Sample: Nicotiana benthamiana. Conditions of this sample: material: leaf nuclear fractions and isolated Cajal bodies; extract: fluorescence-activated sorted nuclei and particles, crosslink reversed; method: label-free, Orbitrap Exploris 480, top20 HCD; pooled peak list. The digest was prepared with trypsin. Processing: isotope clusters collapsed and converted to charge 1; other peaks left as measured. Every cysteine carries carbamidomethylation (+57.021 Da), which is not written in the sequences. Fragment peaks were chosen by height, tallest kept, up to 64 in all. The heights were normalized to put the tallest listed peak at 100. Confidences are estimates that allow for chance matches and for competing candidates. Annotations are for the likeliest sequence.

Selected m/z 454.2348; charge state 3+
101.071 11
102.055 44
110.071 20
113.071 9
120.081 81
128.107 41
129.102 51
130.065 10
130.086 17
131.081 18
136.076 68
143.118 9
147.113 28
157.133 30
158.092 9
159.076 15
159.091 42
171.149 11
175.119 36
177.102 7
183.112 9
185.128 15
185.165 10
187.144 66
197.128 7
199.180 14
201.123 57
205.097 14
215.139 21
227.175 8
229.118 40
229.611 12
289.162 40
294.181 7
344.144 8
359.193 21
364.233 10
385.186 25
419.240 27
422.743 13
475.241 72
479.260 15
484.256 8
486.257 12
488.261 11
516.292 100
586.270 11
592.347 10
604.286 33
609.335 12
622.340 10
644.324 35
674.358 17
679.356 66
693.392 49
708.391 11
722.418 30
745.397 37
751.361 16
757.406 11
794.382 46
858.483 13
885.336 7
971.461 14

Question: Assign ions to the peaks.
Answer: 102.055 -> imm E | 131.081 -> a2 | 158.092 -> y1-NH3 | 159.076 -> b2 | 159.091 -> imm W | 175.119 -> y1 | 229.611 -> y4-NH3 2+ | 289.162 -> y3 | 475.241 -> y4 | 486.257 -> internal LKED | 586.270 -> y5-H2O | 604.286 -> y5 | 644.324 -> b6 | 757.406 -> b7

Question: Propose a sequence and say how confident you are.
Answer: GTLKEDIEWGGR (high)

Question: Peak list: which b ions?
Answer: b2, b6 and b7.

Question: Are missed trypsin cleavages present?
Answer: 1, after K4.

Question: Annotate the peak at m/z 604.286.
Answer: mz=604.286; ion=y5; description=the last 5 residues (EWGGR), charge 1+